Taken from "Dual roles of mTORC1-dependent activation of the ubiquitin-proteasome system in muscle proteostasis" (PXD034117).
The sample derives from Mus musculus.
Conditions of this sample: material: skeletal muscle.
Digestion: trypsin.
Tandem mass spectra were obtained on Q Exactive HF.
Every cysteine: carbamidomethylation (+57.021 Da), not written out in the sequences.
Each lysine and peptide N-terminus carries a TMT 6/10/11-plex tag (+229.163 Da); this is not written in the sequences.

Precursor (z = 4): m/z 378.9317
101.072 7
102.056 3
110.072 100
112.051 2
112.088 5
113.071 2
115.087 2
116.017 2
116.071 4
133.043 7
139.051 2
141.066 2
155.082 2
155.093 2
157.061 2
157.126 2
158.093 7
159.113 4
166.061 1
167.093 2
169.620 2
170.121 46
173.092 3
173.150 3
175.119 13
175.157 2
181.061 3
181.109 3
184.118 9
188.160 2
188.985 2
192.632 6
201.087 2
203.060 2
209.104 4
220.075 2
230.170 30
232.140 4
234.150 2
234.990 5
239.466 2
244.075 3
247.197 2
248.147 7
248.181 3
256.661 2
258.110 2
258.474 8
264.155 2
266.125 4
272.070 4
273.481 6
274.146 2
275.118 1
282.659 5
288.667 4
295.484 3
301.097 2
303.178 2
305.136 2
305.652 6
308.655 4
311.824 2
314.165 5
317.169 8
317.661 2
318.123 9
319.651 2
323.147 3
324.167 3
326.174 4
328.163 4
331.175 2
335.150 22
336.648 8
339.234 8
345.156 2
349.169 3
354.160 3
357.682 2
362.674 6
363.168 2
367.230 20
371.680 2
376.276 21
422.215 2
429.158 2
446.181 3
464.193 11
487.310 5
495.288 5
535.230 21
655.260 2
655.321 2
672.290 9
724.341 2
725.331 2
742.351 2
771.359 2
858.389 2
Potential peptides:
* HQCSVHAECR - 0.99
Modified residues: only the fixed ones; Calculated monoisotopic mass: 1511.6925 Da; Share of listed intensity explained: 59%; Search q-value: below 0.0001; From protein: Nidogen-1 (Nid1, P10493); Location: 393-402; Observed mass: 1511.698 Da
Marked peaks: Imm-H (110.072), tag ion (230.170), y2 (335.150), y4 (535.230), b1 (367.230), y1 (175.119), y3 (464.193), y5 (672.290), b1++ (184.118), y2-NH3 (318.123), y5++ (336.648), a1 (339.234), Imm-C(cam) (133.043), Imm-Q (101.072), b2++ (248.147), y1-NH3 (158.093), b4-H2O++ (362.674), b2 (495.288), Imm-R-NH3 (112.088), internal HA (209.104), b3++ (328.163), y3-H2O (446.181), internal HA-CO (181.109), internal AE-CO (173.092), Imm-E (102.056), internal SVH (324.167), b4 (742.351), b4++ (371.680), b3 (655.321), b4-NH3++ (363.168), b4-NH3 (725.331), b4-H2O (724.341), y7 (858.389), internal AE (201.087), b3-NH3++ (319.651), y6 (771.359), y5-NH3 (655.260)